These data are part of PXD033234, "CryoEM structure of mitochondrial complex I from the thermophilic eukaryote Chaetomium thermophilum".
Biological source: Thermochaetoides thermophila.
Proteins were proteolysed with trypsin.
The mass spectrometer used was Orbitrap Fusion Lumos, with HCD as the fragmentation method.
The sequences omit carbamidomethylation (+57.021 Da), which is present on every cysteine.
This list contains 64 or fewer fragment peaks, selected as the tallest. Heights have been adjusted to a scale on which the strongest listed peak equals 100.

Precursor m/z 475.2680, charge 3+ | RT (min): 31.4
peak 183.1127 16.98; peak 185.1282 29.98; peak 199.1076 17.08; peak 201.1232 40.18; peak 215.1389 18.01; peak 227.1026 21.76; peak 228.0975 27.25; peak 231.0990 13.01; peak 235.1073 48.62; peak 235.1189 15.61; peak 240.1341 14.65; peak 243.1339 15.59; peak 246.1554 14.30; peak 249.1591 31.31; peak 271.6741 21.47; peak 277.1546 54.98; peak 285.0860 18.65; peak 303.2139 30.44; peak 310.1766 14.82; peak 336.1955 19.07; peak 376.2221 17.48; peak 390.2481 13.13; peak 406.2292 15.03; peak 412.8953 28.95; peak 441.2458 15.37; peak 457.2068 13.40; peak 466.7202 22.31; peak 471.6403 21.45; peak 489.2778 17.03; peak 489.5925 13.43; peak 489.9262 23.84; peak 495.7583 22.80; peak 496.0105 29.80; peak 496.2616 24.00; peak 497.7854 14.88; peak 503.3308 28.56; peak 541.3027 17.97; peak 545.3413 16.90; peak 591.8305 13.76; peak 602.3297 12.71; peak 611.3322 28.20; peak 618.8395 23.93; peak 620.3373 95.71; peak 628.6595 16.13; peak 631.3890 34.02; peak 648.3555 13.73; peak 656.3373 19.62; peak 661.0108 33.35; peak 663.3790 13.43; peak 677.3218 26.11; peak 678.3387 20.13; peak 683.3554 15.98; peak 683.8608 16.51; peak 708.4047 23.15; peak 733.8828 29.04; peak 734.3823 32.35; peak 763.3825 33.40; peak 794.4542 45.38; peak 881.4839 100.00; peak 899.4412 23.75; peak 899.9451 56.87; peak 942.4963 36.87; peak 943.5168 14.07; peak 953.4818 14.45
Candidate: ALGTSLSYQISKR
Posterior probability: 99%
PTMs: none; Formula: C62H106N18O20; Bonds covered: 10 of 12
Assignments:
ion	m/z
b2+	185.1282
y2+	303.2139
y3+	390.2481
y7++	441.2458
y8-NH3++	489.2778
y8++	497.7854
y4+	503.3308
y9++	541.3027
y10++	591.8305
y11-H2O++	611.3322
y11++	620.3373
y5+	631.3890
y6+	794.4542
y7+	881.4839